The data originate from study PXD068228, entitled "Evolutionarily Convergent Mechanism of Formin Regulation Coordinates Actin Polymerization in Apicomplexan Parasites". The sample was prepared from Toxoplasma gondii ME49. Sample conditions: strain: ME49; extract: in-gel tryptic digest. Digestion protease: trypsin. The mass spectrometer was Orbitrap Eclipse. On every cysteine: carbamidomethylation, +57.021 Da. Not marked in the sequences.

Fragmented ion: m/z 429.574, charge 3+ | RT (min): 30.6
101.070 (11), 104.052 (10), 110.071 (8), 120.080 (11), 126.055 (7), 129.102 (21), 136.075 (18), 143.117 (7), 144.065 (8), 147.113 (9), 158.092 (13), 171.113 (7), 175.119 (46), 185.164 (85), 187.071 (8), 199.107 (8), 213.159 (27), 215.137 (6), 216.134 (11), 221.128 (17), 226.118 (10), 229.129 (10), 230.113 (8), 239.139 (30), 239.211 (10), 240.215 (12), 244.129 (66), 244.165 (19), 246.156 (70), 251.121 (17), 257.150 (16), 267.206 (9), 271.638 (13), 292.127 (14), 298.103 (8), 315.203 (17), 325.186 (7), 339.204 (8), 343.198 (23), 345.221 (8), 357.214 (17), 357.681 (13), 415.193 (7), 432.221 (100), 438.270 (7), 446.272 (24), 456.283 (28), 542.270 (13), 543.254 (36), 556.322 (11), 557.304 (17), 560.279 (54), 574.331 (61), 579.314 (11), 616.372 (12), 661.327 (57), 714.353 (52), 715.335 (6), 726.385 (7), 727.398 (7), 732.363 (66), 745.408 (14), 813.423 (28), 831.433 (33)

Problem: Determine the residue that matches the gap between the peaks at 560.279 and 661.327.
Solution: The gap is 101.048, which matches threonine (T), residue mass 101.048.

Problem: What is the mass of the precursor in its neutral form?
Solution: Multiplying (m/z − 1.00728) by 3 gives a neutral mass of 1285.700 Da.

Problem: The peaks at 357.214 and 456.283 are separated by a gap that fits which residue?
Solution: The residue mass of valine (V) is 99.068, which matches the gap of 99.069.

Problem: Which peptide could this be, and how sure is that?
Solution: {"LVSGVVATQGEAR": "99%"}

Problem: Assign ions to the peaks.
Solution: 432.221 (y4); 185.164 (a2); 246.156 (y2); 244.129 (int VSG); 732.363 (y7); 661.327 (y6); 560.279 (y5); 714.353 (y7-H2O); 175.119 (y1); 543.254 (y5-NH3); 831.433 (y8); 456.283 (b5); 813.423 (y8-H2O); 213.159 (b2); 343.198 (int VSGV); 357.214 (b4); 357.681 (y7-H2O++); 271.638 (y5-H2O++); 158.092 (y1-NH3); 542.270 (y5-H2O); 101.070 (Imm-Q); 226.118 (int VSG-H2O); 229.129 (y2-NH3); 230.113 (int TQ); 339.204 (b4-H2O); 187.071 (int GE); 143.117 (int VA-CO); 415.193 (y4-NH3); 438.270 (b5-H2O); 171.113 (int VA); 715.335 (y7-NH3)

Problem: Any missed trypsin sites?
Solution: Zero missed sites.

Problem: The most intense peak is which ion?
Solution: It is y4 at m/z 432.221: the last 4 residues (GEAR), charge 1+.

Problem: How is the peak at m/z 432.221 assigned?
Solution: The ion y4 gives the peak at m/z 432.221; it corresponds to the last 4 residues (GEAR), charge 1+.

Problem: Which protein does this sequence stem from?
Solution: Alveolin domain containing intermediate filament IMC4 (ALV4, A0A125YPZ0), residues 30 to 42.